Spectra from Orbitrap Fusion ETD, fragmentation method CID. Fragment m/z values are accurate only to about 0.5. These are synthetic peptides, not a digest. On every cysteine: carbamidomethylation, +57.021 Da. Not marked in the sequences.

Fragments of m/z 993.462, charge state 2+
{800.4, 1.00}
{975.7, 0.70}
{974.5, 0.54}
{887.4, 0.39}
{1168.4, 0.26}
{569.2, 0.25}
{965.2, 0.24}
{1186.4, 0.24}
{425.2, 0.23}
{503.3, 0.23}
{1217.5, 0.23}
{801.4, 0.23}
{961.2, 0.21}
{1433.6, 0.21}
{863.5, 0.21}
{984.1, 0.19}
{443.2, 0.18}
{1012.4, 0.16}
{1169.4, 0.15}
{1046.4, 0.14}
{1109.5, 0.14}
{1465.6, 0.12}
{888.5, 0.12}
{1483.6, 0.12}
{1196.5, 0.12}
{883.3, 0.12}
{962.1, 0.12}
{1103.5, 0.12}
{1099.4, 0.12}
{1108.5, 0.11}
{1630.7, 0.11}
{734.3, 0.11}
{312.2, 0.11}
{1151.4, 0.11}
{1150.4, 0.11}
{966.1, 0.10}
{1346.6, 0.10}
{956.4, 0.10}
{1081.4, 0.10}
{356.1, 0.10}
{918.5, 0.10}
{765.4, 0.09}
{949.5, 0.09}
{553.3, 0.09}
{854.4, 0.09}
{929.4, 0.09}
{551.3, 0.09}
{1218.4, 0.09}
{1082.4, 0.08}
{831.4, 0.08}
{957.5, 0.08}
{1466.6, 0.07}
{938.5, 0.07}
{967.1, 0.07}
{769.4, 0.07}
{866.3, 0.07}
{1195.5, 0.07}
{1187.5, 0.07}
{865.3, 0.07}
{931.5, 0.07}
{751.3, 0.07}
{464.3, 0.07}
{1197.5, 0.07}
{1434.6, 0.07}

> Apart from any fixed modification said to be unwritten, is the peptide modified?
No, none to report.

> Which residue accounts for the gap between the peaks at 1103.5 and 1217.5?
The match is asparagine (N): gap 114.0, residue mass 114.0.

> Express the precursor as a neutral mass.
Neutral mass: 1984.909 Da; formula: (m/z − 1.00728) × 2.

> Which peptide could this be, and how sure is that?
IFYESENESSPSIFSIH
Estimated probability: 99%

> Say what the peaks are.
y3	356.1
y4	503.3
b4	553.3
b6-H2O	751.3
b6	769.4
y7	800.4
y7 13C	801.4
y15 2+	863.5
b7-H2O	865.3
b7-NH3	866.3
b7	883.3
y8	887.4
y8 13C	888.5
y9-H2O	956.4
y9	974.5
b8	1012.4
b9-H2O	1081.4
b9	1099.4
y10	1103.5
b10-H2O	1168.4
b10	1186.4
b10 13C	1187.5
y11	1217.5
y11 13C	1218.4
y12	1346.6
y13	1433.6
y13 13C	1434.6
b13-H2O	1465.6
b13	1483.6
b14	1630.7

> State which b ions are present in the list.
b4, b6, b7, b8, b9, b10, b13 and b14.